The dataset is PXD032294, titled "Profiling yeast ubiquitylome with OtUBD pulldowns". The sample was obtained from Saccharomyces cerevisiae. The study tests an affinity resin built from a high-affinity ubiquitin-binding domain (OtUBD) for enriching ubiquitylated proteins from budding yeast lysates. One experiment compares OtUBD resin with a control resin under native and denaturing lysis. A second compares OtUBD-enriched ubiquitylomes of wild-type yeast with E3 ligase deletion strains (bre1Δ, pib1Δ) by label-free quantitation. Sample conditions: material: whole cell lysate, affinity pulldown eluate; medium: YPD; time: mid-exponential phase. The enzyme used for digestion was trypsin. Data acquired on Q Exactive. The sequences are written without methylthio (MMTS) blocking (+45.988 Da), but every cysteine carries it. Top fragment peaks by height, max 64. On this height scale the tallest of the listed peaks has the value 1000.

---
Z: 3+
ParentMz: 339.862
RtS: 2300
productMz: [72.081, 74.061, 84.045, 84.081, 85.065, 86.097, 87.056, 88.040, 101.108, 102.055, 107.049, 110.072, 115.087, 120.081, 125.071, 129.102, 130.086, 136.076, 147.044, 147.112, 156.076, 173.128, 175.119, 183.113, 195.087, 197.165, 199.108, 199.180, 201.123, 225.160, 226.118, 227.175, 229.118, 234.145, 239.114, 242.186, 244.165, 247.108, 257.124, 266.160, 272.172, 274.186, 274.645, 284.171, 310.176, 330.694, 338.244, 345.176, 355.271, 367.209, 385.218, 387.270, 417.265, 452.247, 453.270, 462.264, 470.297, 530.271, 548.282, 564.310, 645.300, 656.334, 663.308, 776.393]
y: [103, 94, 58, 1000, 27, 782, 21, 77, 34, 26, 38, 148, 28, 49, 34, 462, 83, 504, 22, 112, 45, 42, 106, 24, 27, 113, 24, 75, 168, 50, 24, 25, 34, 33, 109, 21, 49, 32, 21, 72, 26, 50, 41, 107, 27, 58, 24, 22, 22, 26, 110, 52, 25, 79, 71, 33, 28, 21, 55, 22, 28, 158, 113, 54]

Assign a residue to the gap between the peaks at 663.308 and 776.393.
Difference 113.085, in line with leucine or isoleucine (L/I) (residue mass 113.084).

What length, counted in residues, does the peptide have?
A total of 8 residues.

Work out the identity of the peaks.
147.112 (y1+); 74.061 (y1++); 284.171 (y2+); 385.218 (y3+); 548.282 (y4+); 274.645 (y4++); 663.308 (y5+); 776.393 (y6+); 242.186 (b2+); 355.271 (b3+); 470.297 (b4+); 129.102 (y1-H2O+); 130.086 (y1-NH3+); 266.160 (y2-H2O+); 367.209 (y3-H2O+); 530.271 (y4-H2O+); 645.300 (y5-H2O+); 225.160 (b2-NH3+); 338.244 (b3-NH3+); 453.270 (b4-NH3+); 101.108 (a1+); 199.180 (int IL-CO); 201.123 (int LD-CO); 227.175 (int IL); 229.118 (int LD); 239.114 (int TH); 84.081 (K-NH3 immonium); 86.097 (L/I immonium); 88.040 (D immonium); 110.072 (H immonium); 136.076 (Y immonium)

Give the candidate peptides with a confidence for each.
KILDYTHK - 0.99

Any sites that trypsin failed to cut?
1; cleavage was missed after K1.

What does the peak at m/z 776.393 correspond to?
The signal at m/z 776.393 is annotated y6+: the last 6 residues (LDYTHK), charge 1+.